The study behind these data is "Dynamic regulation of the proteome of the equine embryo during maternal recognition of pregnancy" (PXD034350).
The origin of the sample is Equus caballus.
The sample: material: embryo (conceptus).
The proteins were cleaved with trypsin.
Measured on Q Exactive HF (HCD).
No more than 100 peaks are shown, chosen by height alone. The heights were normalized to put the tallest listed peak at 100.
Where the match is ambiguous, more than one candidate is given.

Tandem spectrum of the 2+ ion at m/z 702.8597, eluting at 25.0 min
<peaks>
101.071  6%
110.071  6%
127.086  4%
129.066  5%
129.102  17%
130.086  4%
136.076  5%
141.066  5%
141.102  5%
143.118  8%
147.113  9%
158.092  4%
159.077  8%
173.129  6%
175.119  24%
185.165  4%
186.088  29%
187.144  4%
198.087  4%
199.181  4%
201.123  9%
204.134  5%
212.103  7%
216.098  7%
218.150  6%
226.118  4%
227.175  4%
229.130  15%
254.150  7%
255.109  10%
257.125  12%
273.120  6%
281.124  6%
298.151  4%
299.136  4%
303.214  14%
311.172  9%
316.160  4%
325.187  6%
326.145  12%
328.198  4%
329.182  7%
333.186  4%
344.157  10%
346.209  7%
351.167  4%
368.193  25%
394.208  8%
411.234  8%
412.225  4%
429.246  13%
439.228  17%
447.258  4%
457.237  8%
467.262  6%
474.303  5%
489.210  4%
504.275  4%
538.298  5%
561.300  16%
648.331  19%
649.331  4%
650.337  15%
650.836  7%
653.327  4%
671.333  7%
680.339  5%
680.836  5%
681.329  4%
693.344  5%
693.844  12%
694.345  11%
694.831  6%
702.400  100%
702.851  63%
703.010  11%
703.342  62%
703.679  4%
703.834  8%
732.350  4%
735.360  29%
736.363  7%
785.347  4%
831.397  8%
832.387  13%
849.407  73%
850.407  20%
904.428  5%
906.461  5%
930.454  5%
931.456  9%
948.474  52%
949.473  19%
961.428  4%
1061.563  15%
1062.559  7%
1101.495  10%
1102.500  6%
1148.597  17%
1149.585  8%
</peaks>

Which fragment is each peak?
101.07 a2, 129.07 b2, 129.10 y1-H2O, 130.09 y1-NH3, 141.07 int(AS-H2O), 147.11 y1, 158.09 a3, 159.08 int(AS), 186.09 b3, 198.09 int(GAS-H2O), 201.12 y2-NH3, 216.10 int(GAS), 218.15 y2, 229.13 a4, 257.13 b4, 273.12 int(GGAS), 316.16 a5, 326.15 b5-H2O, 328.20 y3-H2O, 329.18 y3-NH3, 344.16 b5, 346.21 y3, 429.25 y4-H2O, 439.23 b6-H2O, 447.26 y4, 457.24 b6, 504.28 y5, 538.30 b7-H2O, 561.30 y6, 648.33 y7, 649.33 y7 iso1, 653.33 b8-NH3, 735.36 y8, 736.36 y8 iso1, 831.40 y9-H2O, 832.39 y9-NH3, 849.41 y9, 850.41 y9 iso1, 931.46 y10-NH3, 948.47 y10, 949.47 y10 iso1, 1061.56 y11, 1062.56 y11 iso1, 1148.60 y12

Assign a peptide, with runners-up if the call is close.
AGGASLVNSSGGTQAK (firm)